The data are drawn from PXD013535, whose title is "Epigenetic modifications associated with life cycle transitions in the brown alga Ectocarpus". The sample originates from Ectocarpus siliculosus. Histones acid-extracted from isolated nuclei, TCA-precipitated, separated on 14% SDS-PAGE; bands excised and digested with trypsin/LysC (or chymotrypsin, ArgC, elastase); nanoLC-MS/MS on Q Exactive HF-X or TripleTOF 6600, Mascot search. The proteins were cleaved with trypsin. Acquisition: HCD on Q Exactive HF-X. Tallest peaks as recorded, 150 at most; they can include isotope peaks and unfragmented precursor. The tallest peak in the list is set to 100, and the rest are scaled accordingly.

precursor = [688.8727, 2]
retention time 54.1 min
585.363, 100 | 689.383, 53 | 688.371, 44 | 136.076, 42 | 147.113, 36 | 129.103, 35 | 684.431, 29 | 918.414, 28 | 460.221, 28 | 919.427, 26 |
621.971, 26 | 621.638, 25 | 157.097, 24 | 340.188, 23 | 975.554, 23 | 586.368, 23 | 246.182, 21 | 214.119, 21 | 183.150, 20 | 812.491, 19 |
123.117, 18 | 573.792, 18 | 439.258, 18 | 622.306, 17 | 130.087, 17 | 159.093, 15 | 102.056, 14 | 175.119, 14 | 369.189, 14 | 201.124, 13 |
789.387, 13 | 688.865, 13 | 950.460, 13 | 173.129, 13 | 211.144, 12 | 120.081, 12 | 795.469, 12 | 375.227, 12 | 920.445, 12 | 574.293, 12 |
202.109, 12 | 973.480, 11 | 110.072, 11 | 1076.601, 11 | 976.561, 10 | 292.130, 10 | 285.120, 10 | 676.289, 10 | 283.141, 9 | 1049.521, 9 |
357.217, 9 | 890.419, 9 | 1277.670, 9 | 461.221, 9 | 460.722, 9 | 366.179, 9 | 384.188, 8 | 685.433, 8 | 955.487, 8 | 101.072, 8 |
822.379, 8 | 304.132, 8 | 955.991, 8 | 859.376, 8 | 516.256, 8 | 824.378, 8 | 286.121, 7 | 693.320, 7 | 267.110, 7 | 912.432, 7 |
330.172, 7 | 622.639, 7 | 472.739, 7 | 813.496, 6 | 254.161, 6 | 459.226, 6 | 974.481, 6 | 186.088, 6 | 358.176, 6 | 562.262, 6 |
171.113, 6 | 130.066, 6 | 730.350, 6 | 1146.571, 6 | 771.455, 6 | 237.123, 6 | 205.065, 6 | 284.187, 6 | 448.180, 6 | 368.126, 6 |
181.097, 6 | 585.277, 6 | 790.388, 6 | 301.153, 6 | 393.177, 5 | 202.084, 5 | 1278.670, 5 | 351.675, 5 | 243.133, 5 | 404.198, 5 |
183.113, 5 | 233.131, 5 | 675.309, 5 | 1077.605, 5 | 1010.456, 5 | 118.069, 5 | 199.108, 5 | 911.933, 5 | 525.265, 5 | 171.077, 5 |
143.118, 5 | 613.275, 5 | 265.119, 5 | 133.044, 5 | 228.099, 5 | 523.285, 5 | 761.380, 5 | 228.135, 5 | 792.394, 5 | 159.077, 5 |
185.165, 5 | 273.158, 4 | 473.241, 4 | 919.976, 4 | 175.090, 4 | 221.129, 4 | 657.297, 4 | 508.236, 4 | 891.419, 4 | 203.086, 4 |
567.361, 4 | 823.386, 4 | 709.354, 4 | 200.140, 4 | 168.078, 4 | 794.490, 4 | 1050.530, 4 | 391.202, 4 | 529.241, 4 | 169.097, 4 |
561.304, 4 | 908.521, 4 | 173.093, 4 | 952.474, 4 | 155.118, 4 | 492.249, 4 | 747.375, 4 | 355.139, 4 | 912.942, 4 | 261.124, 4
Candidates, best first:
- VGGSTYQVPIEVK, firm, 99%
Modified residues: none
Theoretical neutral mass: 1375.7347 Da
Precursor error: -2.8 ppm
Share of listed intensity explained: 38%
Backbone bonds with an ion: 11 of 12
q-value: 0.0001
From protein: Ribosomal protein S7 (rps7, D1J726)
Protein positions: 80-92
Observed mass: 1375.731 Da
Order not shown by the fragments: P9-I10
Assigned peaks:
147.113: y1
246.182: y2
375.227: y3
585.363: y5
684.431: y6
812.491: y7
975.554: y8
1076.601: y9
1277.670: y12
157.097: b2
214.119: b3
301.153: b4
693.320: b7
792.394: b8
130.087: y1-NH3
357.217: y3-H2O
795.469: y7-NH3
283.141: b4-H2O
384.188: b5-H2O
675.309: b7-H2O
676.289: b7-NH3
129.103: a2
273.158: a4
202.084: int(GGS)
340.188: int(PIE)
393.177: int(TYQ)
439.258: int(VPIE)
492.249: int(TYQV)
101.072: immonium Q
102.056: immonium E
136.076: immonium Y
586.368: y5 M+1
685.433: y6 M+1
813.496: y7 M+1
976.561: y8 M+1
1077.605: y9 M+1
1278.670: y12 M+1
Probably co-isolated: M[Oxidation]GYWDADYNVK, 2+, precursor 689.29. Ions: b2 205.065, b3 368.126, y4 523.285, y6 709.354, y7 824.378, y8 1010.456